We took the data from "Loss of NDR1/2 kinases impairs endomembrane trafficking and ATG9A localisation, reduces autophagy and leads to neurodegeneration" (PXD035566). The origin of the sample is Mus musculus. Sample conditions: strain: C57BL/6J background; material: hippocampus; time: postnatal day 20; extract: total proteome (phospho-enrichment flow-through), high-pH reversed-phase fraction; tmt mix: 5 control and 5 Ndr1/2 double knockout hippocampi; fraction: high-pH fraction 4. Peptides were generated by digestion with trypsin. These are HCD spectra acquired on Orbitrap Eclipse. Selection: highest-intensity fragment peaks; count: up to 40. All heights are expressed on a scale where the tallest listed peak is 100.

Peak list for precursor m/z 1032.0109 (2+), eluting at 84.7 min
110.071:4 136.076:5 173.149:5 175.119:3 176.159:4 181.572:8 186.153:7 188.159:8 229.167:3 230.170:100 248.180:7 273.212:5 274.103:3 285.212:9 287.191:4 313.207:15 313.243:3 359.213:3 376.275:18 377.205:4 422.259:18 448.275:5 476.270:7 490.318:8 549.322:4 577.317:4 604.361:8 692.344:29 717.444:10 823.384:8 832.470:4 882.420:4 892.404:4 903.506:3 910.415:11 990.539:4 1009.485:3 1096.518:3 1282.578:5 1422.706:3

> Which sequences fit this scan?
[+229.1629]-M[+15.9949]YTDMSVSADLNNK[+229.1629]
Confidence: almost certain, 99%

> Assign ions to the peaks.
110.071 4 unknown
136.076 5 imm(Y)
173.149 5 unknown
175.119 3 unknown
176.159 4 unknown
181.572 8 unknown
186.153 7 unknown
188.159 8 unknown
229.167 3 unknown
230.170 100 cleaved tag
248.180 7 unknown
273.212 5 unknown
274.103 3 unknown
285.212 9 unknown
287.191 4 unknown
313.207 15 unknown
313.243 3 unknown
359.213 3 unknown
376.275 18 y1
377.205 4 b1
422.259 18 unknown
448.275 5 unknown
476.270 7 b2-64
490.318 8 y2
549.322 4 unknown
577.317 4 b3-64
604.361 8 y3
692.344 29 b4-64
717.444 10 y4
823.384 8 b5-64
832.470 4 y5
882.420 4 unknown
892.404 4 unknown
903.506 3 y6
910.415 11 b6-64
990.539 4 y7
1009.485 3 b7-64
1096.518 3 b8-64
1282.578 5 b10-64
1422.706 3 y11